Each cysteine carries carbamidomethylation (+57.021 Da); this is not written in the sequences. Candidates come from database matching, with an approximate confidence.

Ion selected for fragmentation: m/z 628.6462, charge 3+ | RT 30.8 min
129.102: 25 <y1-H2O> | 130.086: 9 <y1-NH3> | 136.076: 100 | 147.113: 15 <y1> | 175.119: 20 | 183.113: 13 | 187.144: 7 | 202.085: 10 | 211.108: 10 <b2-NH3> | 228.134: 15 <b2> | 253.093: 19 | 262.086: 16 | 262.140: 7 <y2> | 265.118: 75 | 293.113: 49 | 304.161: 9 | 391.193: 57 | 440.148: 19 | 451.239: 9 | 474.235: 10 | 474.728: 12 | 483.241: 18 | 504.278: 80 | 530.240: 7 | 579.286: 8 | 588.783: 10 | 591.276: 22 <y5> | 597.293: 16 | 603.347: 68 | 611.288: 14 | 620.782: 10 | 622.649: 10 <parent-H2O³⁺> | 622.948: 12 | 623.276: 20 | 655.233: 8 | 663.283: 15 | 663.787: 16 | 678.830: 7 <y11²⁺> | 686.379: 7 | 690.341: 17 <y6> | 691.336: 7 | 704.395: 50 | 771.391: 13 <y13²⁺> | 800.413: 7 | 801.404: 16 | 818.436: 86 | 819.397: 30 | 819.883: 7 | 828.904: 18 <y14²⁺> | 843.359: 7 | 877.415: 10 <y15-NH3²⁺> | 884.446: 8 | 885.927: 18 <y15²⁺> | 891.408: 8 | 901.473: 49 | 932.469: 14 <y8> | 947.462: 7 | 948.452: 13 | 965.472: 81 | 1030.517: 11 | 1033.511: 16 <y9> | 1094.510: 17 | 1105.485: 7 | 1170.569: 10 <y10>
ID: LNDGKWHTLEVSNQDK [confident, 99%]
PTMs: none | Theoretical neutral mass: 1882.9173 Da | Matched intensity: 17% | Bonds covered: 11 of 15 | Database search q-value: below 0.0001 | Source protein: Sex hormone-binding globulin (shbg, Q5MNV9) | Position in protein: 123-138 | Species: Dicentrarchus labrax | Order not shown by the fragments: G4-K5, L9-E10, S12-Q14

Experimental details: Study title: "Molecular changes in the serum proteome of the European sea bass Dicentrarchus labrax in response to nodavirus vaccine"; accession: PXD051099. Species of origin: Dicentrarchus labrax. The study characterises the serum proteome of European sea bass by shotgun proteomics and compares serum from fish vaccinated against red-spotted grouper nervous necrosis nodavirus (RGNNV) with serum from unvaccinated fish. The sample: material: blood serum. Enzymatic digestion was performed using trypsin. Which instrument? Orbitrap Exploris 480.